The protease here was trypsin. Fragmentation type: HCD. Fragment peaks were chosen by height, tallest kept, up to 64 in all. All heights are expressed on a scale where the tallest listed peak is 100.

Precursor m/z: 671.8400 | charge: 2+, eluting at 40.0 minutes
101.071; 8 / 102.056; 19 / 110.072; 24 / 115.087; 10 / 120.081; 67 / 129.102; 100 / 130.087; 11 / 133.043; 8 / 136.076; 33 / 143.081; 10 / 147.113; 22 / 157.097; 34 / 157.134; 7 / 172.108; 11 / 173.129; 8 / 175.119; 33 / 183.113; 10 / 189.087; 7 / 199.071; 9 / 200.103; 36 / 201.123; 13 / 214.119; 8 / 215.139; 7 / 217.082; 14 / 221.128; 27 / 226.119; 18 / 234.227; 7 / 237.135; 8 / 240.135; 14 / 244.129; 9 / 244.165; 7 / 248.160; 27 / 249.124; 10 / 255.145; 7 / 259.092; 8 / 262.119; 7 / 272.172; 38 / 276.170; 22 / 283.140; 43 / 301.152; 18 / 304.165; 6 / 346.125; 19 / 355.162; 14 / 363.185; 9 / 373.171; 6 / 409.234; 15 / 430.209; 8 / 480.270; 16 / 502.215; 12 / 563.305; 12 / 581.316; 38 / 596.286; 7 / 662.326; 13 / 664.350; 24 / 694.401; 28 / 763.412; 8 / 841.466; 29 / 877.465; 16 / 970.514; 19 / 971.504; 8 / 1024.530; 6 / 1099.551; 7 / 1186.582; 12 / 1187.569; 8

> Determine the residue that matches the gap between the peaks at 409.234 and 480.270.
Delta = 71.036; match: alanine (A) (residue mass 71.037).

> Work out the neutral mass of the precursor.
The neutral mass is 1341.665 Da, from (m/z − 1.00728) × 2.

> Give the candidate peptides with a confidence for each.
- [Carbamyl]-LSEEFLTAHPR [firm, 99%]

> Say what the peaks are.
imm E 102.056
imm H 110.072
imm F 120.081
a1+ 129.102
b1+ 157.097
y1+ 175.119
internal SE-CO 189.087
internal SE-H2O 199.071
internal LT 215.139
internal SE 217.082
b2-H2O+ 226.119
b2+ 244.129
y2-NH3+ 255.145
internal EE 259.092
y2+ 272.172
internal SEE 346.125
b3-H2O+ 355.162
b3+ 373.171
y3+ 409.234
y4+ 480.270
b4+ 502.215
y5-H2O+ 563.305
y5+ 581.316
y6+ 694.401
y7+ 841.466
y8+ 970.514
y9+ 1099.551
y10+ 1186.582

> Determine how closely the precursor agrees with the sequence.
m/z (calc) = 671.8411; error = -1.7 ppm.

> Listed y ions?
y1, y2, y3, y4, y5, y6, y7, y8, y9 and y10.

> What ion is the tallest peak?
The peak at m/z 129.102 comes from a1+, that is, the first residue (L), charge 1+, minus CO.